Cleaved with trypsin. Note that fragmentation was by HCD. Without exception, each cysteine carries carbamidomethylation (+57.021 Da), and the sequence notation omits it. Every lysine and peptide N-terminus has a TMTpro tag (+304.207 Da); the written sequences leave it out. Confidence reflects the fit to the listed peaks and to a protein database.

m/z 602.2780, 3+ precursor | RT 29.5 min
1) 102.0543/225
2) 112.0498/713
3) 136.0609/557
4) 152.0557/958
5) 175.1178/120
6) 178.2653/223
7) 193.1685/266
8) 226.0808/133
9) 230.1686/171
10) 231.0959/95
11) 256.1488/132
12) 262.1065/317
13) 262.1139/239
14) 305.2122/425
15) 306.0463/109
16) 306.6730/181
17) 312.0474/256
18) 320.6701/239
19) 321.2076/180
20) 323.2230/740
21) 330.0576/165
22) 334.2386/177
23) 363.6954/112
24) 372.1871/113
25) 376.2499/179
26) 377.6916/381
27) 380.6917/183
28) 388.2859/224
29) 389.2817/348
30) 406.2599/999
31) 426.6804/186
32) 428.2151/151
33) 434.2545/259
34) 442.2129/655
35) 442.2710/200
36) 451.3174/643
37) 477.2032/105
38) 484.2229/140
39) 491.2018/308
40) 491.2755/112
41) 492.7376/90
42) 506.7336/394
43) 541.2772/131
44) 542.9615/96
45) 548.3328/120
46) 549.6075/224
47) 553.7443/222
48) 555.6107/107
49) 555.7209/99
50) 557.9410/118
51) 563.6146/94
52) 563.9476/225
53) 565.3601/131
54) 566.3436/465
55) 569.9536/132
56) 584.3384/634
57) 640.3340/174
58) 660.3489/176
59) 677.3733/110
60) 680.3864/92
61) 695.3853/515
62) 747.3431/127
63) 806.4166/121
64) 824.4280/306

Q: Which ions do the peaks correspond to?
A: y1 451.32 | y2 566.34 | y3 695.39 | y4 824.43 | b1 442.27 | b4 2+ 426.68 | b5 2+ 491.20 | b6 2+ 555.72 | y2-H2O 548.33 | y3-H2O 677.37 | y4-H2O 806.42 | b2-H3PO4 2+ 256.15 | b3-H3PO4 640.33 | b3-H3PO4 2+ 320.67 | b4-H3PO4 2+ 377.69 | b5-H3PO4 2+ 442.21 | b6-H3PO4 2+ 506.73 | immonium E 102.05 | intact tag 305.21

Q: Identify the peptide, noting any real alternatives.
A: HS[Phospho]ENEEEDK
Probability correct: 0.99
Next best: nothing close